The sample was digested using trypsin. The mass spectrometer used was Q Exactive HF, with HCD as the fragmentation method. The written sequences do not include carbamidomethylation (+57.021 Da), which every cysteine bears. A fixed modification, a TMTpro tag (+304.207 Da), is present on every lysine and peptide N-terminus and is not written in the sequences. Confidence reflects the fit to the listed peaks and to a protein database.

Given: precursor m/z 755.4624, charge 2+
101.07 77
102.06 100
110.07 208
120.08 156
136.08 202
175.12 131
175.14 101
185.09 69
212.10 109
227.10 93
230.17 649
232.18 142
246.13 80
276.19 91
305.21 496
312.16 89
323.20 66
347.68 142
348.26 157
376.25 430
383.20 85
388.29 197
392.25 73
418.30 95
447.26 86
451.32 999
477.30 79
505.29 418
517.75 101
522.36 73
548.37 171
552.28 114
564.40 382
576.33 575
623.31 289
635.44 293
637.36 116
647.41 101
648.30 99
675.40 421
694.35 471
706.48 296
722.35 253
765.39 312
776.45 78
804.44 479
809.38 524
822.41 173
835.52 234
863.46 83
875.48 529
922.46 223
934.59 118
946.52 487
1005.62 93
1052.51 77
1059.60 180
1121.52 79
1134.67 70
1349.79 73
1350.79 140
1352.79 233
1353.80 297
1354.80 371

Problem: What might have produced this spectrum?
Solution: AEAVEAALK (prob. 0.99)

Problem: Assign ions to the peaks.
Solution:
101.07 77 n/a
102.06 100 imm(E)
110.07 208 n/a
120.08 156 n/a
136.08 202 n/a
175.12 131 n/a
175.14 101 n/a
185.09 69 n/a
212.10 109 n/a
227.10 93 n/a
230.17 649 n/a
232.18 142 n/a
246.13 80 n/a
276.19 91 n/a
305.21 496 whole tag
312.16 89 n/a
323.20 66 n/a
347.68 142 n/a
348.26 157 a1
376.25 430 b1
383.20 85 n/a
388.29 197 n/a
392.25 73 n/a
418.30 95 n/a
447.26 86 n/a
451.32 999 y1
477.30 79 a2
505.29 418 b2
517.75 101 n/a
522.36 73 n/a
548.37 171 n/a
552.28 114 n/a
564.40 382 y2
576.33 575 b3
623.31 289 n/a
635.44 293 y3
637.36 116 n/a
647.41 101 n/a
648.30 99 n/a
675.40 421 b4
694.35 471 n/a
706.48 296 y4
722.35 253 n/a
765.39 312 n/a
776.45 78 a5
804.44 479 b5
809.38 524 n/a
822.41 173 n/a
835.52 234 y5
863.46 83 n/a
875.48 529 b6
922.46 223 n/a
934.59 118 y6
946.52 487 b7
1005.62 93 y7
1052.51 77 n/a
1059.60 180 b8
1121.52 79 n/a
1134.67 70 y8
1349.79 73 n/a
1350.79 140 n/a
1352.79 233 n/a
1353.80 297 n/a
1354.80 371 n/a

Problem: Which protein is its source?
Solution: 6-phosphogluconolactonase 3, chloroplastic (PGL3, Q84WW2), residues 288 to 296 (not unique: other genes encoding it, 2).

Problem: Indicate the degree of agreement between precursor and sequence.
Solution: Expected m/z 755.4602; deviation +2.9 ppm.